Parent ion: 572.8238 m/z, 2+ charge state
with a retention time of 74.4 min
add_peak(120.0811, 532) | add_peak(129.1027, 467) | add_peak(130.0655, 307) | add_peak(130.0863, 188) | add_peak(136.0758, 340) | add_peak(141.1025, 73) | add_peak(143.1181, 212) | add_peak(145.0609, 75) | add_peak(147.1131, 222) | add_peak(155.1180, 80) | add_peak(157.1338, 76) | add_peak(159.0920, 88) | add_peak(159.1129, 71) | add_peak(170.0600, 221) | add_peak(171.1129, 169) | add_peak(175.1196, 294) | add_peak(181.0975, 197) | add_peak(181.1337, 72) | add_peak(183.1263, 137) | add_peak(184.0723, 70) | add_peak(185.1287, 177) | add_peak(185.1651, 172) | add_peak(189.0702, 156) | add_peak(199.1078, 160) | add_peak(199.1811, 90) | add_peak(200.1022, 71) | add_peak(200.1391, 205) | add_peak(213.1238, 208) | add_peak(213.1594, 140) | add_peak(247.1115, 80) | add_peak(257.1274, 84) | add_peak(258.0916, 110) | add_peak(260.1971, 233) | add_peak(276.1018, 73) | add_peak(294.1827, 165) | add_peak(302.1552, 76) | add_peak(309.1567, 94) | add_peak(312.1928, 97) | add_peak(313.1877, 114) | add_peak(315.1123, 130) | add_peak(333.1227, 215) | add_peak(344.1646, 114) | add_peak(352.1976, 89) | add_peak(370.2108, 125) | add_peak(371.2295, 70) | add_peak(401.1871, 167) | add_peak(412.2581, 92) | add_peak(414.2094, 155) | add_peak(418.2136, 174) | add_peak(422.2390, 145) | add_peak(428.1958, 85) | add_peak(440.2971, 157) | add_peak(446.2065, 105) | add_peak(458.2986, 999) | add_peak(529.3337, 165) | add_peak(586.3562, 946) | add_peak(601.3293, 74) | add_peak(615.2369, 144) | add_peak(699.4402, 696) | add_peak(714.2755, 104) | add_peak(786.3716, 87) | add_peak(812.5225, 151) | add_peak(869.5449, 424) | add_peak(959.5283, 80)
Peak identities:
147.1131  y1 +K
260.1971  y2 +L
458.2986  y4 +PT
529.3337  y5 +A
586.3562  y6 +G
699.4402  y7 +L
812.5225  y8 +L
869.5449  y9 +G
145.0609  b2 +SG
276.1018  b3 +M
333.1227  b4 +G
446.2065  b5 +L
129.1027  y1-H2O
130.0863  y1-NH3
258.0916  b3-H2O
315.1123  b4-H2O
428.1958  b5-H2O
418.2136  a5
294.1827  int PTL-H2O
302.1552  int MGL
312.1928  int PTL
Proposed sequence: SGMGLLGAPTLK (99%)
Calculated monoisotopic mass: 1143.6322 Da | Bonds covered: 9 of 11 | Precursor neutral mass: 1143.633 Da | Residues the ladder does not order: S1-G2, P9-T10

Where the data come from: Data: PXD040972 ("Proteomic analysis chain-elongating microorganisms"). Sample conditions: organism: Clostridium kluyveri-dominated enrichment culture; material: cell pellet; medium: mineral medium. Digestion of the proteins employed trypsin. Instrument: Q Exactive; fragmentation: HCD.